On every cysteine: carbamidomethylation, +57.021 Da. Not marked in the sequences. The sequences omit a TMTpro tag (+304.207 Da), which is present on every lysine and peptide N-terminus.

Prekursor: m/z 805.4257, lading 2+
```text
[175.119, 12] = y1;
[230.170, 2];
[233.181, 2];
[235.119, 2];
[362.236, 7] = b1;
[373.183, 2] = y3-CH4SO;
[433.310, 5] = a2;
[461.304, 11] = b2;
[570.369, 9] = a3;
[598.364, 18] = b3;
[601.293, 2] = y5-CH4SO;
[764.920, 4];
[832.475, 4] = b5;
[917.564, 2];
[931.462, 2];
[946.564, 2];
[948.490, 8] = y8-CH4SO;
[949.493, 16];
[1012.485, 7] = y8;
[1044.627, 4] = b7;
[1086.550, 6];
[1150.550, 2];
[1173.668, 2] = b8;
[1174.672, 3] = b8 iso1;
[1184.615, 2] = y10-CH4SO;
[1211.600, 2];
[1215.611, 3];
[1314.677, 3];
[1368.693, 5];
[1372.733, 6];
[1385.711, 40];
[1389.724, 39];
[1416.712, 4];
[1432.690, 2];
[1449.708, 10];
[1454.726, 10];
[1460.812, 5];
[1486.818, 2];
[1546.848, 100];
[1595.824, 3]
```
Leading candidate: GVHPHIVEM[+15.9949]DR
Match confidence: near certain, 99%
Competing matches: none
Modifications: oxidation on M9; Formula: C63[13C]7H113N19[15N]2O20S; Theoretical neutral mass: 1608.8367 Da; Intensity explained: 26%; Cleavages seen: 7 of 10; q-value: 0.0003; Protein match: Nebulette isoform X1 (NEBL, A0A9F2NVJ8); Taxon: Python bivittatus; Precursor neutral mass: 1608.837 Da

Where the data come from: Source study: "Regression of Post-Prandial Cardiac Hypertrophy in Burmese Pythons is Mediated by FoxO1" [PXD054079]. Organism of origin: Python bivittatus. Recorded for this sample: material: heart ventricle tissue; mixed: pooled feeding timepoints (TMT multiplex). Enzyme: trypsin. The data come from Q Exactive HF-X. Peaks come from MaxQuant's processed lists, in which most multiply charged fragments are given as 1+.